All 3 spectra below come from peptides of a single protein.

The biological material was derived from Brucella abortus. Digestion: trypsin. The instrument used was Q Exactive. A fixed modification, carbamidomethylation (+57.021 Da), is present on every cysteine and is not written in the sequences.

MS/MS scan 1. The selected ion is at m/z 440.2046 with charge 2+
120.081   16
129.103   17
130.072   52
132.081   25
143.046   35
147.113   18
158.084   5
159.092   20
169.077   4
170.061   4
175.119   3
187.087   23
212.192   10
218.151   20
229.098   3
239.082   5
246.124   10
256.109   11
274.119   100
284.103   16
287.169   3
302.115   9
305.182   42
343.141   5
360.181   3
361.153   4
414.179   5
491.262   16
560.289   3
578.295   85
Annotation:
274.119,a2
578.295,y5
305.182,y3
218.151,y2
159.092,imm W
147.113,y1
129.103,y1-H2O
491.262,y4
284.103,b2-H2O
302.115,b2
361.153,a3
560.289,y5-H2O
287.169,y3-H2O
Top candidate: DWSWSAK
Match probability: 99%

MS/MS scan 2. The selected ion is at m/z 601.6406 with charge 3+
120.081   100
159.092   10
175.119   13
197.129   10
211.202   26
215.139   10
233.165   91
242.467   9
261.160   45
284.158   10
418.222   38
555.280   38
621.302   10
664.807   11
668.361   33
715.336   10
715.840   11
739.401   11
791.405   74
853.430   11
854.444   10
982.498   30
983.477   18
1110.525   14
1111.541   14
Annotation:
120.081,imm F
233.165,a2
261.160,b2
418.222,y3
555.280,y4
668.361,y5
982.498,y8
1110.525,y9
175.119,y1
715.840,y12++ M+1
739.401,y6
853.430,y7
664.807,y11++
715.336,y12++
621.302,y10++
159.092,imm W
197.129,int IT-H2O
215.139,int IT
Top candidate: FLITSMQENALHGWR
Match probability: 99%

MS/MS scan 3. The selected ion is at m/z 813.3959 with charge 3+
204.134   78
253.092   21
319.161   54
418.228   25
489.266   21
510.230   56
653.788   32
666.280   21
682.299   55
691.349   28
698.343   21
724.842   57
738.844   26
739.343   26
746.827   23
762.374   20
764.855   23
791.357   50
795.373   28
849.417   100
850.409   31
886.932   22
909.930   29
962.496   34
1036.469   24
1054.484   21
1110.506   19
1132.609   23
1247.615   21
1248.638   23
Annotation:
849.417,y9
204.134,y2
682.299,b13++
319.161,y3
962.496,y10
653.788,b12++
909.930,b18++
691.349,y7
795.373,b15++
739.343,b14++ M+1
738.844,b14++
418.228,y4
1036.469,b10-H2O
1132.609,y12
886.932,y18++
1054.484,b10
1247.615,y13
666.280,b6
253.092,int HD
489.266,y5
762.374,y8
Top candidate: LDDGHQTSTVHDGLLSAAMAVDGK
Match probability: 99%

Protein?
WD-repeat family protein (BruAb2_0246, Q579K1).

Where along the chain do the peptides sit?
LDDGHQTSTVHDGLLSAAMAVDGK (35-58), FLITSMQENALHGWR (177-191), DWSWSAK (209-215).

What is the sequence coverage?
Covered: 46 of 324 residues = 14%.